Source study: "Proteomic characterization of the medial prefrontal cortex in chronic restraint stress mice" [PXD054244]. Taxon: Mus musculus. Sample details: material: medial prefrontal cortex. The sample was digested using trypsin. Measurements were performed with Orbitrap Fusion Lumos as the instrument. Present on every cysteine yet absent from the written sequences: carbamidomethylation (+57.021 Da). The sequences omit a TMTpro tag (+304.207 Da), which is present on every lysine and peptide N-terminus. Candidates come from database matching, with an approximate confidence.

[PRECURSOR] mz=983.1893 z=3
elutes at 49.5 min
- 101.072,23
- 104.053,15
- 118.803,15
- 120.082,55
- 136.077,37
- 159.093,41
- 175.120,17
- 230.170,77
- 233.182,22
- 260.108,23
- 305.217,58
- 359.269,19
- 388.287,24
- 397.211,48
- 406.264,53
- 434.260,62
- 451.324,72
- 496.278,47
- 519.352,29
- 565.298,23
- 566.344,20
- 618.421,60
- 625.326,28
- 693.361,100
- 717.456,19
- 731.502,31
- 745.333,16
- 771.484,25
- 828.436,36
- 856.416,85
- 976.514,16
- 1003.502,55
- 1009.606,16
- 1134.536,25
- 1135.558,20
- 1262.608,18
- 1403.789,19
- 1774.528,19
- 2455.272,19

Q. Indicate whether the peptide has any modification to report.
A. No, none to report.

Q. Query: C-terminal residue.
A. K, lysine.

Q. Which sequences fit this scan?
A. EMQYFMQQWTGTNKDK (secure, 99%)

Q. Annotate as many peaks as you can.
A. 451.324 [y1]; 566.344 [y2]; 434.260 [b1]; 565.298 [b2]; 693.361 [b3]; 856.416 [b4]; 1003.502 [b5]; 1134.536 [b6]; 1262.608 [b7]; 406.264 [a1]; 828.436 [a4]; 260.108 [int MQ]; 101.072 [immonium Q]; 104.053 [immonium M]; 120.082 [immonium F]; 136.077 [immonium Y]; 159.093 [immonium W]; 305.217 [intact tag]

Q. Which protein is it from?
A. Microtubule-associated protein 1B (Map1b, P14873), residues 433 to 448.

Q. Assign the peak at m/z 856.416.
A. The ion b4 accounts for m/z 856.416: the first 4 residues (EMQY), charge 1+.